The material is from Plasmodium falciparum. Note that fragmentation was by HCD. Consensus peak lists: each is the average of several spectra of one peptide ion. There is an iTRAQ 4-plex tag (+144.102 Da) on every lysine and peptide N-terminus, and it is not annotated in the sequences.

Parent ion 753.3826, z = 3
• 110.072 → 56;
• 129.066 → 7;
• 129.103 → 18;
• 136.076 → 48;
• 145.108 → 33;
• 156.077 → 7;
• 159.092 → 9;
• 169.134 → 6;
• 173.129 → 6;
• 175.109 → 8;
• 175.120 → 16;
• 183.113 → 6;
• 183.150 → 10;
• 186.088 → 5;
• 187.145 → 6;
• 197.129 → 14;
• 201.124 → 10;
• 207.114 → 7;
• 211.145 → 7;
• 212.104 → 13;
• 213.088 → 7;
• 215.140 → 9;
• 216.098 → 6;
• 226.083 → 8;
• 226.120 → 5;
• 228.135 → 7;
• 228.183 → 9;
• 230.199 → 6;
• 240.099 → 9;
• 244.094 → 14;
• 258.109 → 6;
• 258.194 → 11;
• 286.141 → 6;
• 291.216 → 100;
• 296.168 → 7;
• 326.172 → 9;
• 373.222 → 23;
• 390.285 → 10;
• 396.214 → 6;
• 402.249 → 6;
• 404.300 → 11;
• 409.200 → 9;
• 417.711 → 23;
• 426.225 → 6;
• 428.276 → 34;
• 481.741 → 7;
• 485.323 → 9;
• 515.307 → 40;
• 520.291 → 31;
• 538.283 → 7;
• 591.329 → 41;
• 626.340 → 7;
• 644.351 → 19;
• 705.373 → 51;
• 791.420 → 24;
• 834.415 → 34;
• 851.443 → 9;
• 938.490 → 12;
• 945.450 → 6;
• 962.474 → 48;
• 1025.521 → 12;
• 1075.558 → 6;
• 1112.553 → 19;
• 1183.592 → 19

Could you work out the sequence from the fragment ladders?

Precursor at m/z 753.3826 and 3+, hence neutral mass 2257.126 Da.

y-ion ladder, read starting at the C-terminus, from H2O plus a proton (19.018):
y1 291.216: +272.198 = K(+144.10)
y2 428.276: +137.060 = H
y3 515.307: +87.031 = S
y4 644.351: +129.044 = E
y5 791.420: +147.069 = F
y6 938.490: +147.070 = F
y7 1025.521: +87.031 = S
y8 1112.553: +87.032 = S
y9 1183.592: +71.039 = A
Remaining mass between the last y ion and MH+: 1074.54 = an unread stretch

From the N-terminus, the b series, with one proton (1.007) as its origin:
b1 258.194: +257.187 = L/I with the terminal +144.10
b2 373.222: +115.028 = D
b3 520.291: +147.069 = F
b4 591.329: +71.038 = A
b5 705.373: +114.044 = N
b6 834.415: +129.042 = E
b7 962.474: +128.059 = Q
b8 1075.558: +113.084 = L/I

The spectrum matches LDFANEQIASSFFESHK, whose calculated mass is 2257.126 Da. Telling L from I takes more than these masses.

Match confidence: secure, 99%
Fragment annotation: imm. H (110.072), intact tag (145.108), AN internal (186.088), NE-CO internal (216.098), NE-H2O internal (226.083), a1 (230.199), EQ-H2O internal (240.099), NE internal (244.094), EQ internal (258.109), b1 (258.194), y1 (291.216), b2 (373.222), y5++ (396.214), y2 (428.276), y3 (515.307), b3 (520.291), b4 (591.329), y4-H2O (626.340), y4 (644.351), b5 (705.373), y5 (791.420), b6 (834.415), y6 (938.490), b7-NH3 (945.450), b7 (962.474), y7 (1025.521), b8 (1075.558), y8 (1112.553), y9 (1183.592)